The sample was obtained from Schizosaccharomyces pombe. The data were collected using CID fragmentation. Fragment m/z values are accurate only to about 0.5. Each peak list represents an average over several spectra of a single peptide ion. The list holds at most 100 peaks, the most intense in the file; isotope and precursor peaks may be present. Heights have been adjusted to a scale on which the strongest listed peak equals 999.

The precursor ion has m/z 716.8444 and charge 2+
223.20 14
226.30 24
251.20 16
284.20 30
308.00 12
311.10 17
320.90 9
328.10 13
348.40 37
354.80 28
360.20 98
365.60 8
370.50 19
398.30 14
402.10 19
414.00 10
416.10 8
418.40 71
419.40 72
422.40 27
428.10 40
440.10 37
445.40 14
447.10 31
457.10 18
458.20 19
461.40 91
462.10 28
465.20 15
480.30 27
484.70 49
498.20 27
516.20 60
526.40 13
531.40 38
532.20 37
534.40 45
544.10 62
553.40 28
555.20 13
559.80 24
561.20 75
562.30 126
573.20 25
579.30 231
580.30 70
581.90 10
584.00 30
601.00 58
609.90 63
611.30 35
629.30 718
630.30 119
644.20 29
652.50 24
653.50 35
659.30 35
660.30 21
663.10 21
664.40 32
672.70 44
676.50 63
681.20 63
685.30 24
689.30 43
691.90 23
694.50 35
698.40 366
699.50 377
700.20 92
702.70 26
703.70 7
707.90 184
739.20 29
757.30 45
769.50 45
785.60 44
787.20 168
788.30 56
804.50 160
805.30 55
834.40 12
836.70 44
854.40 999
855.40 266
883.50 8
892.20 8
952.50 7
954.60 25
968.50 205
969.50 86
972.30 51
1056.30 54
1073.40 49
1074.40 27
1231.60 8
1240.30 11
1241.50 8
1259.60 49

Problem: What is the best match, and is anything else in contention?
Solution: VDSYNPQPATGQR, probability 0.99

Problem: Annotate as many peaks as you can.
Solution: 360.20 is y3, 461.40 is y4, 629.30 is y6, 757.30 is y7, 854.40 is y8, 968.50 is y9, 579.30 is b5, 676.50 is b6, 804.50 is b7, 1073.40 is b10, 611.30 is y6-H2O, 284.20 is b3-H2O, 447.10 is b4-H2O, 561.20 is b5-H2O, 562.30 is b5-NH3, 659.30 is b6-NH3, 787.20 is b7-NH3, 954.60 is b9-H2O, 707.90 is p-H2O(2+), 580.30 is b5 13C, 630.30 is y6 13C, 788.30 is b7-NH3 13C, 855.40 is y8 13C, 969.50 is y9 13C, 1074.40 is b10 13C

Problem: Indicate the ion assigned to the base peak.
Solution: m/z 854.40 is due to y8, that is, the last 8 residues (PQPATGQR), charge 1+.

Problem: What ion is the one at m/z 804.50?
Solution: That's b7 at m/z 804.50, in other words the first 7 residues (VDSYNPQ), charge 1+.

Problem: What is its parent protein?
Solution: Putative ubiquitin thioesterase otu1 (otu1, O13974), residues 226 to 238.

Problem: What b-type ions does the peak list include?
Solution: b5, b6, b7 and b10.